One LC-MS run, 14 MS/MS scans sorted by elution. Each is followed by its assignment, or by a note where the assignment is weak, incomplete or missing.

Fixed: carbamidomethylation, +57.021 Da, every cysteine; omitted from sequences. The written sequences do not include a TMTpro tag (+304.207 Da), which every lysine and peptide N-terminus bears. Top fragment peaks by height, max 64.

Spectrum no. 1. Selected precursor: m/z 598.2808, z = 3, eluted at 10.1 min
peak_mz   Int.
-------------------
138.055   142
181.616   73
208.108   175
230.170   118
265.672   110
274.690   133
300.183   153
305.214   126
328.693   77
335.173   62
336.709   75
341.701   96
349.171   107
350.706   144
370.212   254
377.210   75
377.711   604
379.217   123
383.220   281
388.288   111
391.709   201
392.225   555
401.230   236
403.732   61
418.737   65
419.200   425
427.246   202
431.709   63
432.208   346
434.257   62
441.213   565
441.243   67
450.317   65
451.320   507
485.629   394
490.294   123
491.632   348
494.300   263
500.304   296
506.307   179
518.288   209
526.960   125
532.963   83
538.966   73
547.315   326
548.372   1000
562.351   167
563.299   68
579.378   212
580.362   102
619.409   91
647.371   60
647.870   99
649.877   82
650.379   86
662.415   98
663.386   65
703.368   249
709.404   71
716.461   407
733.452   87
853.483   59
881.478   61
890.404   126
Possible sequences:
1. S[Phospho]RS[Phospho]TT[Phospho]PAPK (prob. 70%)
2. S[Phospho]RS[Phospho]T[Phospho]TPAPK (prob. 20%)
3. S[Phospho]RST[Phospho]T[Phospho]PAPK (prob. 10%)
Same sequence; the site is what is uncertain.
Neutral mass: 1791.821 Da
Interpreted peaks, assuming the first: b2-H3PO4++ (265.672); y2++ (274.690); intact tag (305.214); b3-H3PO4++ (349.171); y8+++ (441.213); y1 (451.320); y2 (548.372); y3 (619.409); y4 (716.461)

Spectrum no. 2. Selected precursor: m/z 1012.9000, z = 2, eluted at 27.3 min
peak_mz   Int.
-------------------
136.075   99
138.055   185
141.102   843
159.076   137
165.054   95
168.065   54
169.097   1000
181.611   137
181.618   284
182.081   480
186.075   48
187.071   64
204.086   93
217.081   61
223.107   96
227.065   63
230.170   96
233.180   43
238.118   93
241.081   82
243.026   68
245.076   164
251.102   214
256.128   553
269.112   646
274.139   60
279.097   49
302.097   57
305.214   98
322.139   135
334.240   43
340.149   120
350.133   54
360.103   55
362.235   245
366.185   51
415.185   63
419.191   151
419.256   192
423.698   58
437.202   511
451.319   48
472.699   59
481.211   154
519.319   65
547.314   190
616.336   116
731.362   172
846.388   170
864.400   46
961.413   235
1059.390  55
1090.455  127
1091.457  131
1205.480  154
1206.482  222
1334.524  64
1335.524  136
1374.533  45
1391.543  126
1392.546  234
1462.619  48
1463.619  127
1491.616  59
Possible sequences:
1. GGQS[Phospho]DDDEDEGVPASY (prob. 99%)
Formula: C73[13C]7H119N18[15N]2O39P
Intensity explained: 75%
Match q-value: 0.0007
Neutral mass: 2023.785 Da
Interpreted peaks: immonium Y (136.075); internal PA-CO (141.102); internal AS (159.076); internal PA (169.097); y1 (182.081); internal EG (187.071); internal DE-CO (217.081); internal DE-H2O (227.065); internal PAS-H2O (238.118); internal DE (245.076); y2-H2O (251.102); internal PAS (256.128); y2 (269.112); internal DEG (302.097); intact tag (305.214); y3-H2O (322.139); a1 (334.240); y3 (340.149); internal DDE (360.103); b1 (362.235); y4-H2O (419.191); b2 (419.256); y4 (437.202); a3 (519.319); b3 (547.314); b4-H3PO4 (616.336); b5-H3PO4 (731.362); b6-H3PO4 (846.388); b7-H3PO4 (961.413); b7 (1059.390); b8-H3PO4 (1090.455); b8-H3PO4 iso1 (1091.457); b9-H3PO4 (1205.480); b9-H3PO4 iso1 (1206.482); b10-H3PO4 (1334.524); b11-H3PO4 (1391.543)

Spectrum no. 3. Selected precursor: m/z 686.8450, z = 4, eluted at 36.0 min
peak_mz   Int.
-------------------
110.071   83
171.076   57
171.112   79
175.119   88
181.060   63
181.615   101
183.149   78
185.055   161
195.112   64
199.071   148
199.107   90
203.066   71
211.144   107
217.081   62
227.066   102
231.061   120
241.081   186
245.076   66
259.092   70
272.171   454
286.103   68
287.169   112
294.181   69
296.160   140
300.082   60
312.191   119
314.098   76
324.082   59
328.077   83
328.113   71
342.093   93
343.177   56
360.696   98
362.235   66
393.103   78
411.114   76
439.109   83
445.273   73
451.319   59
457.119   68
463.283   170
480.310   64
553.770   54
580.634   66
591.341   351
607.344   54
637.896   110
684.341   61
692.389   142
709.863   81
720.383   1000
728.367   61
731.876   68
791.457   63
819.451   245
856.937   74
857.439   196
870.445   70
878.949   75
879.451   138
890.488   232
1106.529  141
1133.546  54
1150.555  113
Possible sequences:
1. GTQEVAPPTPLTPTSHTANTS[Phospho]PR (prob. 70%)
2. GTQEVAPPTPLTPTSHT[Phospho]ANTSPR (prob. 10%)
3. GTQEVAPPTPLTPTSHTANT[Phospho]SPR (prob. 5%)
Same sequence; the site is what is uncertain.
Neutral mass: 2743.351 Da
Interpreted peaks, assuming the first: immonium H (110.071); y1 (175.119); y2 (272.171); internal TPL-H2O (294.181); internal PPT (296.160); internal TPL (312.191); b1 (362.235); b2-H2O (445.273); b2 (463.283); b3 (591.341); internal PPTPLT (607.344); a4 (692.389); b4 (720.383); y7-H3PO4 (728.367); a5 (791.457); b5 (819.451); y17-H3PO4++ (878.949); y17-H3PO4++ iso1 (879.451); b6 (890.488); y11-H3PO4 (1150.555)

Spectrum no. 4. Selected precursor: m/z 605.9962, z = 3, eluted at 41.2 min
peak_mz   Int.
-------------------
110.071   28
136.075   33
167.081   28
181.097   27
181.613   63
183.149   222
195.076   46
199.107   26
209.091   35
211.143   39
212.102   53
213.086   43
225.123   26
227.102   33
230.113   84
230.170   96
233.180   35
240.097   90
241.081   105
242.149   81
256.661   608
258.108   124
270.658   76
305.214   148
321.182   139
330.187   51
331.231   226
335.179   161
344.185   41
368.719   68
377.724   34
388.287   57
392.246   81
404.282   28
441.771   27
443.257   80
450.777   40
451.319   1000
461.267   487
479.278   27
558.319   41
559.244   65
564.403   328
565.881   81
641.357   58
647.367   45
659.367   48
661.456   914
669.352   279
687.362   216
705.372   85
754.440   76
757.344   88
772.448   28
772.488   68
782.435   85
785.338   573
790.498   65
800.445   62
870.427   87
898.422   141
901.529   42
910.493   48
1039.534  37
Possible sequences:
1. SS[Phospho]PEIQEPIK (prob. 99%)
Formula: C65[13C]14H133N14[15N]4O27P
Intensity explained: 65%
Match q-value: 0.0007
Neutral mass: 1814.967 Da
Interpreted peaks: internal PI-CO (183.149); internal PE-CO (199.107); internal PE-H2O (209.091); internal PI (211.143); internal PE (227.102); internal QE-CO (230.113); internal QE-H2O (240.097); internal IQ (242.149); internal QE (258.108); intact tag (305.214); y3++ (331.231); b1 (392.246); y5-H2O++ (450.777); y1 (451.319); b2-H3PO4 (461.267); b3-H3PO4 (558.319); b2 (559.244); y2 (564.403); y3 (661.456); b4-H3PO4 (687.362); a4 (757.344); y4-H2O (772.488); b4 (785.338); y4 (790.498); b5-H3PO4 (800.445); a5 (870.427); b5 (898.422); y5-NH3 (901.529)

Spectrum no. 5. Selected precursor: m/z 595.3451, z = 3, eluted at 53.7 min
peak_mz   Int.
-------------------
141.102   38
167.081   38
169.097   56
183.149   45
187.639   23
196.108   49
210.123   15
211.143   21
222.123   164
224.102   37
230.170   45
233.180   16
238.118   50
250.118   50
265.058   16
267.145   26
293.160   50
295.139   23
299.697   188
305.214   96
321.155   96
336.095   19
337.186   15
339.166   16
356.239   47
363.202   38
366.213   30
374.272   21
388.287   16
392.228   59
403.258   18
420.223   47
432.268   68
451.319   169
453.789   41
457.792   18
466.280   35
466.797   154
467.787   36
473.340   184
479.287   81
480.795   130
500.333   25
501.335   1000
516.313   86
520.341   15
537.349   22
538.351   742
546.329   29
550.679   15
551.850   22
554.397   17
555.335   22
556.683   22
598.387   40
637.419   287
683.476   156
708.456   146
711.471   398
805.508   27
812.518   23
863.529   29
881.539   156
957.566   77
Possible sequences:
1. PVPITS[Phospho]PAVSK (prob. 98%)
Formula: C66[13C]14H137N14[15N]4O24P
Intensity explained: 64%
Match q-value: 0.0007
Neutral mass: 1783.013 Da
Interpreted peaks: internal PA-CO (141.102); internal PA (169.097); internal PI-CO (183.149); internal PI (211.143); internal S[Phospho]P (265.058); intact tag (305.214); internal S[Phospho]PA (336.095); a1 (374.272); y5++ (403.258); y1 (451.319); a2 (473.340); b2 (501.335); y2-H2O (520.341); y2 (538.351); b3 (598.387); y3 (637.419); a4 (683.476); y4 (708.456); b4 (711.471); y5 (805.508); b5 (812.518); b6-H3PO4 (881.539)

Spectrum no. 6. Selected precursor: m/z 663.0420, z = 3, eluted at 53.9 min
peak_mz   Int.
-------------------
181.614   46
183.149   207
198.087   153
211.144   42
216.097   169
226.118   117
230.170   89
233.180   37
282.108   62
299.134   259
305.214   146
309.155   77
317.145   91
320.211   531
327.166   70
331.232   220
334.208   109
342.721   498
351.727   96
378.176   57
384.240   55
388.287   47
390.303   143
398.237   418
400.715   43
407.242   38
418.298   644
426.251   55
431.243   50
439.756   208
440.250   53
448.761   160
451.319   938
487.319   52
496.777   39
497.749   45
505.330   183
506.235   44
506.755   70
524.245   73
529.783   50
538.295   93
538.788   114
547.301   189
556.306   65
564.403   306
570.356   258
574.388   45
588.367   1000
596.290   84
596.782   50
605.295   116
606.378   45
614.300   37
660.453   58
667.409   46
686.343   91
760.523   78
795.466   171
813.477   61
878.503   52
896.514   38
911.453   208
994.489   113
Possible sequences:
1. IST[Phospho]PQTNTVPIK (prob. 98%)
Formula: C73[13C]14H150N17[15N]4O28P
Intensity explained: 55%
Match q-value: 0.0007
Neutral mass: 1986.104 Da
Interpreted peaks: internal PI-CO (183.149); internal TN-H2O (198.087); internal PI (211.144); internal TN (216.097); internal PQ (226.118); internal TNT-H2O (299.134); intact tag (305.214); internal PQT-H2O (309.155); internal TNT (317.145); internal PQT (327.166); y3++ (331.232); a1 (390.303); b1 (418.298); y1 (451.319); b2-H2O (487.319); b2 (505.330); y2 (564.403); b3-H3PO4 (588.367); b3 (686.343); y4 (760.523); b5-H3PO4 (813.477); b5 (911.453); b6-H2O (994.489)

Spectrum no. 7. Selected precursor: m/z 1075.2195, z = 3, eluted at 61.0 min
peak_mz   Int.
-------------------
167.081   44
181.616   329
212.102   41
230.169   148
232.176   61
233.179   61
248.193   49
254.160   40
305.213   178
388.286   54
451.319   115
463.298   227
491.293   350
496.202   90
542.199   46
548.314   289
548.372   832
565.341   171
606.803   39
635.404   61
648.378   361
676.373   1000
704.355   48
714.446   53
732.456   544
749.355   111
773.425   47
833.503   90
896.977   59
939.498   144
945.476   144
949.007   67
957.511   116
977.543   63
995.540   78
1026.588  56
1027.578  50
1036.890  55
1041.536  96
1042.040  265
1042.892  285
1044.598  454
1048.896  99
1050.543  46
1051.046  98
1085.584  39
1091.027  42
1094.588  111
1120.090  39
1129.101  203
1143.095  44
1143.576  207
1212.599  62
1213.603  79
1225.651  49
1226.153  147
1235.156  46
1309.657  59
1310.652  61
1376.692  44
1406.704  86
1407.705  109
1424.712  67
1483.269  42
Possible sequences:
1. WGQPPSPT[Phospho]PVPRPPDADPNTPSPK (prob. 75%)
2. WGQPPS[Phospho]PTPVPRPPDADPNTPSPK (prob. 20%)
Same sequence; the site is what is uncertain.
Neutral mass: 3222.637 Da
Interpreted peaks, assuming the first: internal PN (212.102); internal PR (254.160); intact tag (305.213); y1 (451.319); a1 (463.298); b1 (491.293); internal PPDAD (496.202); b2 (548.314); y2 (548.372); y3 (635.404); a3 (648.378); b3 (676.373); y4-H2O (714.446); y4 (732.456); b4 (773.425); y5 (833.503); y14++ (896.977); b6-H2O (939.498); b6 (957.511); y7-H2O (1026.588); y7-NH3 (1027.578); b17-H3PO4++ (1041.536); y7 (1044.598); y21-H3PO4++ (1225.651)

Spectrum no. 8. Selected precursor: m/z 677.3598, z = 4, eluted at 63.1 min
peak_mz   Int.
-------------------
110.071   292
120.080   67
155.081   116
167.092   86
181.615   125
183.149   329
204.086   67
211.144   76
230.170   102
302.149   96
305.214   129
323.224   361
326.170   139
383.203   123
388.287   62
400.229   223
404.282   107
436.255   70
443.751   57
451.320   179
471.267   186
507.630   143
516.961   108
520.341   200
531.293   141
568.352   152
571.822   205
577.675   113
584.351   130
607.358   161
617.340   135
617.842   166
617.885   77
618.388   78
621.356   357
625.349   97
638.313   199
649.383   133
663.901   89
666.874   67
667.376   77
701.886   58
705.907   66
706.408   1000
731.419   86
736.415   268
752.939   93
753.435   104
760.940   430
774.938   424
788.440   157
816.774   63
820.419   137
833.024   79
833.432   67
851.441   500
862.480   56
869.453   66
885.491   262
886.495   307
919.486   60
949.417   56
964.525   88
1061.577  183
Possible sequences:
1. KTS[Phospho]LDVSNSAEPGFLAPGAR with an M+1 precursor (prob. 65%)
2. KT[Phospho]SLDVSNSAEPGFLAPGAR with an M+1 precursor (prob. 25%)
Same sequence; the site is what is uncertain.
Neutral mass: 2705.410 Da (M+1 peak)
Interpreted peaks, assuming the first: immonium F (120.080); intact tag (305.214); y4-NH3 (383.203); y4 (400.229); y5 (471.267); b5-H3PO4++ (568.352); y6 (584.351); b5++ (617.340); b5++ iso1 (617.842); b6-H3PO4++ (617.885); b6-H3PO4++ iso1 (618.388); b6++ (666.874); b6++ iso1 (667.376); y7 (731.419); y8 (788.440); y9 (885.491); y9 iso1 (886.495)

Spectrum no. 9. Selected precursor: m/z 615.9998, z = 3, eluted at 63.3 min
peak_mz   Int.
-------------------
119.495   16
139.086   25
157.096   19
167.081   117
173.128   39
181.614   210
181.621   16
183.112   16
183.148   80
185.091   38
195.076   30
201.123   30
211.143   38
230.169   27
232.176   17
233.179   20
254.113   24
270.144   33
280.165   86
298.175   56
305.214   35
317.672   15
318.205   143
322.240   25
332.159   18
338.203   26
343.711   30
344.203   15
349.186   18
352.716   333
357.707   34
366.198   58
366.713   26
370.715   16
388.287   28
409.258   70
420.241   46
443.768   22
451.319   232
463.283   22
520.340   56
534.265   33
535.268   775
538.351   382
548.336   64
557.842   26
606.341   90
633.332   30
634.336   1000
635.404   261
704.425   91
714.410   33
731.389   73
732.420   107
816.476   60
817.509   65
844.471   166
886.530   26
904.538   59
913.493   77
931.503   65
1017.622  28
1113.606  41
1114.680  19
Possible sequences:
1. DDVPLSLS[Phospho]PSK (prob. 99%)
Formula: C66[13C]14H135N14[15N]4O28P
Intensity explained: 82%
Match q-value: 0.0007
Neutral mass: 1844.978 Da
Interpreted peaks: internal PS-CO (157.096); internal PS-H2O (167.081); internal LS-CO (173.128); internal LS-H2O (183.112); internal PL-CO (183.148); internal PS (185.091); internal LS (201.123); internal PL (211.143); internal PLS-H2O (280.165); internal PLS (298.175); intact tag (305.214); y3++ (318.205); y4-H3PO4++ (352.716); y5-H3PO4++ (409.258); b1 (420.241); y1 (451.319); y2-H2O (520.340); b2 (535.268); y2 (538.351); y8-H3PO4++ (557.842); a3 (606.341); b3 (634.336); y3 (635.404); y4-H3PO4 (704.425); b4 (731.389); a5 (816.476); y5-H3PO4 (817.509); b5 (844.471); y6-H3PO4 (904.538); b6-H2O (913.493); b6 (931.503); y7-H3PO4 (1017.622); b8-H3PO4 (1113.606); y8-H3PO4 (1114.680)

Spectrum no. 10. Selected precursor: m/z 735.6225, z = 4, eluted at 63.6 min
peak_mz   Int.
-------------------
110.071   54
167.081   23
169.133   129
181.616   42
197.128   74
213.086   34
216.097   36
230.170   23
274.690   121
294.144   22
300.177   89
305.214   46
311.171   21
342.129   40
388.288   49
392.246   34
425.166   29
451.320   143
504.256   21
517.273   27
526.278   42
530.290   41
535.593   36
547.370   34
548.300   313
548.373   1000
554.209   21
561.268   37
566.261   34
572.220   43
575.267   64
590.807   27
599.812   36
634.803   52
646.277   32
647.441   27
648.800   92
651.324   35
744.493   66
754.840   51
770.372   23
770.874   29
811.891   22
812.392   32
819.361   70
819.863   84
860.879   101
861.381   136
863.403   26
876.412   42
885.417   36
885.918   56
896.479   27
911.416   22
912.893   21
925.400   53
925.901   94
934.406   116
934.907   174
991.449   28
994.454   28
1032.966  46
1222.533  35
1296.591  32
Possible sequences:
1. SSS[Phospho]PPATHFPDETEITNPVPK (prob. 80%)
2. SS[Phospho]SPPATHFPDETEITNPVPK (prob. 20%)
Same sequence; the site is what is uncertain.
Neutral mass: 2938.461 Da
Interpreted peaks, assuming the first: immonium H (110.071); internal PV-CO (169.133); internal PV (197.128); internal PD (213.086); internal TN (216.097); y2++ (274.690); intact tag (305.214); internal NPV (311.171); internal PDE (342.129); b1 (392.246); y1 (451.320); internal PPATH (504.256); b8-H3PO4++ (526.278); b3-H3PO4 (548.300); y2 (548.373); b8-H2O++ (566.261); internal PDETE (572.220); b8++ (575.267); b9-H3PO4++ (599.812); b3 (646.277); y3 (647.441); b9++ (648.800); internal PPATHF (651.324); y4 (744.493); b11++ (754.840); b12-H3PO4++ (770.372); b12-H3PO4++ iso1 (770.874); b12++ (819.361); b12++ iso1 (819.863); b13-H2O++ (860.879); b13-H2O++ iso1 (861.381); b14-H3PO4++ (885.417); b14-H3PO4++ iso1 (885.918); b6 (911.416); b14-H2O++ (925.400); b14-H2O++ iso1 (925.901); b14++ (934.406); b14++ iso1 (934.907); b7-H2O (994.454); b9 (1296.591)

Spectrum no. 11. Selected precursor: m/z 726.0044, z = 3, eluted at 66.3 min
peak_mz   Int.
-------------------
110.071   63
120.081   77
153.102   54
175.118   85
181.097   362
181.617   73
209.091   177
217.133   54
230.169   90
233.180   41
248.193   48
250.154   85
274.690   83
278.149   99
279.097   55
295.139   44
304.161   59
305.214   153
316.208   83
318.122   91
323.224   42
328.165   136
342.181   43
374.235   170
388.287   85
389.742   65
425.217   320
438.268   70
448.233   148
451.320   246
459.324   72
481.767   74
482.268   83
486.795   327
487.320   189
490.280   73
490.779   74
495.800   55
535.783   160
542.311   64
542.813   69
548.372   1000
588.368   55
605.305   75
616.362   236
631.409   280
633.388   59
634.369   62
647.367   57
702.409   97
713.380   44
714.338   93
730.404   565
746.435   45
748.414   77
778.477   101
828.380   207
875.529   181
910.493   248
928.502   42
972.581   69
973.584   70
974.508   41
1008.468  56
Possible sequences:
1. S[Phospho]LENPT[Phospho]PPFT[Phospho]PK (prob. 99%)
Formula: C77[13C]14H147N16[15N]4O34P3
Intensity explained: 53%
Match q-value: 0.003
Neutral mass: 2174.991 Da
Interpreted peaks: immonium F (120.081); y2++ (274.690); intact tag (305.214); y3-H3PO4++ (316.208); internal PPF (342.181); y4-H3PO4++ (389.742); y5-H3PO4++ (438.268); y1 (451.320); y6-H3PO4++ (486.795); b2-H3PO4 (487.320); y6++ (535.783); y2 (548.372); b3-H3PO4 (616.362); y3-H3PO4 (631.409); b3 (714.338); b4-H3PO4 (730.404); y4-H3PO4 (778.477); b4 (828.380); y5-H3PO4 (875.529); y6-H3PO4 (972.581); y6-H3PO4 iso1 (973.584); b6-H3PO4 (1008.468)

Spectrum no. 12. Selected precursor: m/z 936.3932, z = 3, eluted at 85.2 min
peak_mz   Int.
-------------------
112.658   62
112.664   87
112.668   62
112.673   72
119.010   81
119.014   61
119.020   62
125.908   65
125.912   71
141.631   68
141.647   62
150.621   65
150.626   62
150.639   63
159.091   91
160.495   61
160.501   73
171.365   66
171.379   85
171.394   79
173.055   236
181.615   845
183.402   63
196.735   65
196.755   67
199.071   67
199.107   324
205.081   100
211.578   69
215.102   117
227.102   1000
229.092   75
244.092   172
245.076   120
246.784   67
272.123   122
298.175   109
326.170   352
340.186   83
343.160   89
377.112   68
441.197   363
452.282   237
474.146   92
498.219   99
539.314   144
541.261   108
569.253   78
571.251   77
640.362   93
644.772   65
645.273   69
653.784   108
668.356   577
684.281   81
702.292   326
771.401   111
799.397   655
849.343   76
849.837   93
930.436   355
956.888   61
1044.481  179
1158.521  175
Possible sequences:
1. FSEMMNNM[Oxidation]GGDEDVDLPEVDGAD (prob. 90%)
Formula: C108[13C]7H176N26[15N]2O47S3
Intensity explained: 45%
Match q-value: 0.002
Neutral mass: 2806.158 Da
Interpreted peaks: y2 (205.081); y3-H2O (244.092); internal VDG (272.123); internal DLP (326.170); internal LPE (340.186); internal VDGA (343.160); internal M[Oxidation]GGD (377.112); internal PEVD (441.197); b1 (452.282); internal PEVDG (498.219); b2 (539.314); internal PEVDGA (569.253); a3 (640.362); b3 (668.356); y7-H2O (684.281); y7 (702.292); a4 (771.401); b4 (799.397); b5 (930.436); b6 (1044.481); b7 (1158.521)

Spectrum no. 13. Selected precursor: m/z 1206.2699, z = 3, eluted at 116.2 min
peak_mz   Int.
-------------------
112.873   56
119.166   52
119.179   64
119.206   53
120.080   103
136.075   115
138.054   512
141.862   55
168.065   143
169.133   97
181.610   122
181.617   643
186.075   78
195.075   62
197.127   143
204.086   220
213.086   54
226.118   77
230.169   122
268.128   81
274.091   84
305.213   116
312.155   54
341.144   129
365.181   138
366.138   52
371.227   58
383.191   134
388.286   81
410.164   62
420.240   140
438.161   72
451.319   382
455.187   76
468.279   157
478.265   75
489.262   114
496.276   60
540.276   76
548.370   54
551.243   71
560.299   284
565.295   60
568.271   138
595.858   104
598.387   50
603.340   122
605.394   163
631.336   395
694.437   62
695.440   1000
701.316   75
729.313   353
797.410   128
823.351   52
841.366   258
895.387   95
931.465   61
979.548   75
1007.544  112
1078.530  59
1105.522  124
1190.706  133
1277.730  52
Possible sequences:
1. DS[Phospho]AAPS[Phospho]PIPGADNLSADPVVSPPTSIPFK with an M+1 precursor (prob. 90%)
Formula: C143[13C]14H251N33[15N]4O55P2
Intensity explained: 47%
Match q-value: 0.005
Neutral mass: 3615.788 Da (M+1 peak)
Interpreted peaks: immonium F (120.080); internal PGA (226.118); intact tag (305.213); internal DPV (312.155); internal PGAD (341.144); internal ADPV (383.191); b1 (420.240); y1 (451.319); internal PGADN (455.187); b2-H3PO4 (489.262); internal PPTSI (496.276); b3-H3PO4 (560.299); internal PGADNL (568.271); y8++ (595.858); y2 (598.387); b4-H3PO4 (631.336); y3 (695.440); a4 (701.316); b4 (729.313); b6-H3PO4 (895.387); b8-H3PO4 (1105.522); y8 (1190.706); y9 (1277.730)

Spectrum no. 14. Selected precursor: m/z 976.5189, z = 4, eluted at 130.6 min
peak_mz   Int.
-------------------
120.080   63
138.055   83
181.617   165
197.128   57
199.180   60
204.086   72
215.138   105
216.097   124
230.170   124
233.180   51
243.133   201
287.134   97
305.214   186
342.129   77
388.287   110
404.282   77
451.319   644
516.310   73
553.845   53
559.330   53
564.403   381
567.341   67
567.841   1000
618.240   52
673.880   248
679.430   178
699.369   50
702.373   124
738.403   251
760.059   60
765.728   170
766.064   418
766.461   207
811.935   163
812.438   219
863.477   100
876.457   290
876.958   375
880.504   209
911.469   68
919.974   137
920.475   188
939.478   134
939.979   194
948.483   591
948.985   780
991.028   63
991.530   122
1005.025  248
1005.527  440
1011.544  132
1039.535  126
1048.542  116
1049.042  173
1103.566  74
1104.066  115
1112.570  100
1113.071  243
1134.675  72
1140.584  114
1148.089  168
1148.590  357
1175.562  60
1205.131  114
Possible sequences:
1. PNGEKPDEFESGISQALLELEMNSDLK (prob. 99%)
Formula: C152[13C]21H279N35[15N]6O57S
Intensity explained: 83%
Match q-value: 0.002
Neutral mass: 3902.046 Da
Interpreted peaks: immonium F (120.080); internal LE-CO (215.138); internal SQ (216.097); internal LE (243.133); internal SQA (287.134); intact tag (305.214); internal PDE (342.129); y1 (451.319); b2 (516.310); b5-NH3++ (559.330); y2 (564.403); b5++ (567.841); internal PDEFE (618.240); b7++ (673.880); y3 (679.430); b4 (702.373); b8++ (738.403); y4 (766.461); b9++ (811.935); b9++ iso1 (812.438); y5-NH3 (863.477); b10++ (876.457); b10++ iso1 (876.958); y5 (880.504); b11++ (919.974); b11++ iso1 (920.475); b12-H2O++ (939.478); b12-H2O++ iso1 (939.979); b12++ (948.483); b12++ iso1 (948.985); b13++ (1005.025); b13++ iso1 (1005.527); y6 (1011.544); b14-H2O++ (1039.535); b14++ (1048.542); b14++ iso1 (1049.042); b15-H2O++ (1103.566); b15-NH3++ (1104.066); b15++ (1112.570); b15++ iso1 (1113.071); b5 (1134.675); y7 (1140.584); b16++ (1148.089); b16++ iso1 (1148.590)

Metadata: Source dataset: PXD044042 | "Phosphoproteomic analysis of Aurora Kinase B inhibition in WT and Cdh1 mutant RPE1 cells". Origin (species): Homo sapiens. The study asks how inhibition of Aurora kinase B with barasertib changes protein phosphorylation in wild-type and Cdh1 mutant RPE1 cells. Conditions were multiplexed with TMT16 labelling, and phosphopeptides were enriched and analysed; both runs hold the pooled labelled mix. Experimental condition: strain: RPE1; material: cells; tmt mix: wild type and Cdh1 mutant, barasertib and untreated. Digestion: trypsin. The spectra come from Orbitrap Eclipse, and fragmentation was by HCD.